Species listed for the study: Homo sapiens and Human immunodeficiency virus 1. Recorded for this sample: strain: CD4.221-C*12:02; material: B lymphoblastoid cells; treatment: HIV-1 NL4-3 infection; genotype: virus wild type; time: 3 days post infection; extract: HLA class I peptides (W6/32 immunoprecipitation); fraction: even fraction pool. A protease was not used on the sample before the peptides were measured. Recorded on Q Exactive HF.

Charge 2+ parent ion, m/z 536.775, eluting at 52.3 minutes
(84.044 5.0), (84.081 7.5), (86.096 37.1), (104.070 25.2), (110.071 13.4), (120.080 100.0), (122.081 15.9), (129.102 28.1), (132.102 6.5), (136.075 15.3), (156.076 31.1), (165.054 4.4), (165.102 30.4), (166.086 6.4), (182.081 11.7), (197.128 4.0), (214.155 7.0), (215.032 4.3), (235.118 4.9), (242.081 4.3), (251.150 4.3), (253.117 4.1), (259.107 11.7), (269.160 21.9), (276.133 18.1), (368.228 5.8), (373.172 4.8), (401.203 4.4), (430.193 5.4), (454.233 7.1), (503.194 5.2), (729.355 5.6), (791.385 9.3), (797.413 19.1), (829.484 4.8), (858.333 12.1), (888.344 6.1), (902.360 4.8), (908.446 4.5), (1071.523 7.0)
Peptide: FQSDNLVLH
Estimated probability: 99%
Calculated monoisotopic mass: 1071.5349 Da
Intensity explained: 54%
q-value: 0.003
Organism: Homo sapiens
Precursor neutral mass: 1071.535 Da
Order taken from the database: F1-Q2, S3-L6
Peak assignments: [(156.076, "y1 +H"), (269.160, "y2 +L"), (368.228, "y3 +V"), (797.413, "y7"), (276.133, "b2 +FQ"), (251.150, "y2-H2O"), (908.446, "y8-NH3"), (454.233, "y8-H2O²⁺"), (259.107, "b2-NH3"), (430.193, "int SDNL"), (84.044, "Q-NH3 immonium"), (86.096, "L/I immonium"), (110.071, "H immonium"), (120.080, "F immonium")]